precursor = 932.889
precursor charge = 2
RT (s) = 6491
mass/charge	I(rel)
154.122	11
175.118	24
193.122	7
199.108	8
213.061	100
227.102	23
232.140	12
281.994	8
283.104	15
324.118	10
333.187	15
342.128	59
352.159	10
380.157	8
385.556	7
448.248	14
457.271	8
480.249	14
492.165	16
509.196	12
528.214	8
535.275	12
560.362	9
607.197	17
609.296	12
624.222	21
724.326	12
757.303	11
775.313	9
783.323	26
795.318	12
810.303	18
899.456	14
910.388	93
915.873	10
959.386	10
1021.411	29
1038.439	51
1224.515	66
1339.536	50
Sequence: QGNPEDWQGEDEFTGR
Conf.: confident
Next best: nothing close
PTMs: none; Elemental formula: C78H109N23O31; Calculated mass: 1863.7660 Da; Intensity explained: 66%; Protein match: GYF domain-containing protein (CHLRE_17g738850v5, A0A2K3CRK8); Position in protein: 190-205; Organism: Chlamydomonas reinhardtii; Measured neutral mass: 1863.763 Da; Order not shown by the fragments: Q1-N3, P4-E5, G9-E10
Explained peaks: 910.388 (y8); 1224.515 (y10); 342.128 (PED internal); 1038.439 (y9); 1339.536 (y11); 1021.411 (y9-NH3); 783.323 (y13++); 175.118 (y1); 227.102 (PE internal); 624.222 (b6-NH3); 810.303 (b7-NH3); 333.187 (y3); 283.104 (b3-NH3); 480.249 (y4); 609.296 (y5); 724.326 (y6); 509.196 (b5-NH3); 232.140 (y2); 324.118 (PED-H2O internal); 380.157 (b4-NH3); 199.108 (PE-CO internal)

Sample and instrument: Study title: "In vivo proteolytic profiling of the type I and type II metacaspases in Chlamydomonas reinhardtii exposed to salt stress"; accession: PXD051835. The sample was sourced from Chlamydomonas reinhardtii. The protease used was trypsin. Instrument of acquisition: Q Exactive HF.